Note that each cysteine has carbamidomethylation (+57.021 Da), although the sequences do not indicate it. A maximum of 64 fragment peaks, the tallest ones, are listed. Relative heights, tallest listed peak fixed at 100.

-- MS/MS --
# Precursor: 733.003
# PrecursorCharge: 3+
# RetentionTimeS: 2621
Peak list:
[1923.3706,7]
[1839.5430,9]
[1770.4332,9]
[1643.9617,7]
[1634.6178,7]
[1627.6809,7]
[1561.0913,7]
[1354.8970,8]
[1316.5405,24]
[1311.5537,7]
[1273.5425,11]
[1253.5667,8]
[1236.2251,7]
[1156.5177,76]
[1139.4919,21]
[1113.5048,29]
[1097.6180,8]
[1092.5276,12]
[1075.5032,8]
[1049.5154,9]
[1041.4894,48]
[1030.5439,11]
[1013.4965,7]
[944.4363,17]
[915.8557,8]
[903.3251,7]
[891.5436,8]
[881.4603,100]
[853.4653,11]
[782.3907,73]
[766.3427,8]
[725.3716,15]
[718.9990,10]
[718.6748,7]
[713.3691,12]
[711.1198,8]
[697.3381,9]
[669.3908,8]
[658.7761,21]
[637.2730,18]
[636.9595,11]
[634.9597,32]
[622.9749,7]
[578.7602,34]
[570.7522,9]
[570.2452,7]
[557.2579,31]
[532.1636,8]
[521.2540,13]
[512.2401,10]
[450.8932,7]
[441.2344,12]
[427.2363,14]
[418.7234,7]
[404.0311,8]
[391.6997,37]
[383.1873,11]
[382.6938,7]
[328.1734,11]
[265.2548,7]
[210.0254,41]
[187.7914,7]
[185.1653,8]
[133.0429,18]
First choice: NGRPATQGVCPDCATK(carb)M(ox)FK (0.25); alternatively NGRPATQGVCPDCATKM(ox)FK(carb) (0.10); alternatively none of these (0.65)
Explained peaks for the leading candidate: 881.4603 [b9], 1156.5177 [y9], 782.3907 [b8], 1041.4894 [b10], 391.6997 [b8++], 578.7602 [y9++], 1316.5405 [y10], 658.7761 [y10++], 1139.4919 [y9-NH3], 133.0429 [immonium C(cam)], 944.4363 [y7], 725.3716 [b7], 521.2540 [b10++], 713.3691 [y5], 441.2344 [b9++], 328.1734 [b3], 853.4653 [a9], 383.1873 [b8-NH3++], 512.2401 [b10-H2O++], 570.7522 [y9-NH3++ M+1], 1253.5667 [b12], 382.6938 [b8-H2O++], 570.2452 [y9-NH3++], 1013.4965 [a10]

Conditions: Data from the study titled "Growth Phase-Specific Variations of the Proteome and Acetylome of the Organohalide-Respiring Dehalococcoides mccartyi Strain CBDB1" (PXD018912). Species: Dehalococcoides mccartyi CBDB1. Recorded for this sample: strain: CBDB1; material: cells; medium: carbonate-buffered synthetic medium with acetate, hydrogen and 1,2,3-trichlorobenzene. The proteins were cleaved with trypsin.